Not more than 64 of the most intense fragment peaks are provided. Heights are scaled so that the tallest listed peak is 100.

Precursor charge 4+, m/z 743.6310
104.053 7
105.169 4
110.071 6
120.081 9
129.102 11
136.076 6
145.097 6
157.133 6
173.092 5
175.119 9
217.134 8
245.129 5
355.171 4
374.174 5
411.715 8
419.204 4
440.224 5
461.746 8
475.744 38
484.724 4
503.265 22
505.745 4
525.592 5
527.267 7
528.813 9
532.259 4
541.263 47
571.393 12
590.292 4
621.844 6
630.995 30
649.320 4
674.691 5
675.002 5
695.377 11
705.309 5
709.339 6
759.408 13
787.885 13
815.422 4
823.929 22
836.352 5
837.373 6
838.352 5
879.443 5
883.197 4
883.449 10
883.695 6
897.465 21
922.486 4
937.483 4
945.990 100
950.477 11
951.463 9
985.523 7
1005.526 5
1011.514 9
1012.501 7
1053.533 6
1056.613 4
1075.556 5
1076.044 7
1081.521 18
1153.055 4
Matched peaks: y1 (175.119); y9 (1056.613); y9^2 (528.813); y11^2 (621.844); y12^2 (695.377); y13^2 (759.408); y14^2 (823.929); y15^2 (897.465); y16^2 (945.990); y16^3 (630.995); y17^2 (1011.514); b6 (709.339); b6^2 (355.171); b7^2 (411.715); b8 (879.443); b8^2 (440.224); b9 (950.477); b9^2 (475.744); b10 (1081.521); b10^2 (541.263); y14-17^2 (815.422); y16-17^2 (937.483); b10-18^2 (532.259); a9 (922.486); a10 (1053.533); int. PF-28 (217.134); int. PF (245.129); int. PFE (374.174); immonium M (104.053); immonium H (110.071); immonium F (120.081)
Peptide candidates: {"HRDKGDLGAMPFEQFADLVAREIAER": 0.90}
Mass error: +6.0 ppm | Share of listed intensity explained: 67% | Backbone bonds with an ion: 12 of 25 | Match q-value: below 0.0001 | Protein match: Threonine--tRNA ligase (thrS, B2UMJ4) | Residues: 599-624 | Residues whose order the peaks leave open: H1-D6, A16-D17, L18-E25

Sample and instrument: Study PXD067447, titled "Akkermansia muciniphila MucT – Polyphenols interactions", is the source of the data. Taxon: Akkermansia muciniphila ATCC BAA-835. Protein digestion was performed with trypsin. Spectra from Orbitrap Exploris 480, fragmentation method HCD.